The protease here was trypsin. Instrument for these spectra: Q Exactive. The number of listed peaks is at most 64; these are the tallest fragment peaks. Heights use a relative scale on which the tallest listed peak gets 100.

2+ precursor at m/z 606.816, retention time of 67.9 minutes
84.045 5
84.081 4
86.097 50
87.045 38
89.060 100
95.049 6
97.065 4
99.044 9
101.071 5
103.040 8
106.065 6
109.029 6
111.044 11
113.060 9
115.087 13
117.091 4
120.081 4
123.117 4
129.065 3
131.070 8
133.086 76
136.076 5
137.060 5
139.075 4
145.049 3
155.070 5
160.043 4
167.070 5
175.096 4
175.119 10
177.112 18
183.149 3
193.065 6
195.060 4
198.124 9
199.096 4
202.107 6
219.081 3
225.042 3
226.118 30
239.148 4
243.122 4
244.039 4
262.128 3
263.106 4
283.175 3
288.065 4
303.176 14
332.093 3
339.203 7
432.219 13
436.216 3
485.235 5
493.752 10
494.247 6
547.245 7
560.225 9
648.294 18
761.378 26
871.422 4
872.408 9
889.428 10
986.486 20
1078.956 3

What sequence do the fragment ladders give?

Converting the precursor at m/z 606.816 (2+) to neutral mass gives 1211.617 Da.

The y series is read from the C-terminus and starts from water plus a proton (19.018):
y1 175.119: +156.101 = R
y2 303.176: +128.057 = Q
y3 432.219: +129.043 = E
y4 547.245: +115.026 = D
y5 648.294: +101.049 = T
y6 761.378: +113.084 = L/I
y7 889.428: +128.050 = Q
y8 986.486: +97.058 = P
From: last y ion; to: whole peptide (MH+); difference: 226.14 = a gap, left open

Combined: [226.14 Da]PQLTDEQR. These steps give only the mass of each gap. Leu and Ile weigh the same, so both are written L.

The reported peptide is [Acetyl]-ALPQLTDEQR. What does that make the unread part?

[Acetyl]-AL accounts for the 226.14 gap (calc. 226.132).
Whole peptide: calculated 1211.615 Da, measured 1211.617.

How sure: 99%
Annotated peaks: 175.119 is y1, 303.176 is y2, 432.219 is y3, 547.245 is y4, 648.294 is y5, 761.378 is y6, 889.428 is y7, 986.486 is y8, 493.752 is y8^2+, 871.422 is y7-H2O, 872.408 is y7-NH3, 436.216 is y7-H2O^2+, 485.235 is y8-NH3^2+, 339.203 is int LPQ, 84.045 is imm. E-H2O, 86.097 is imm. L/I, 101.071 is imm. Q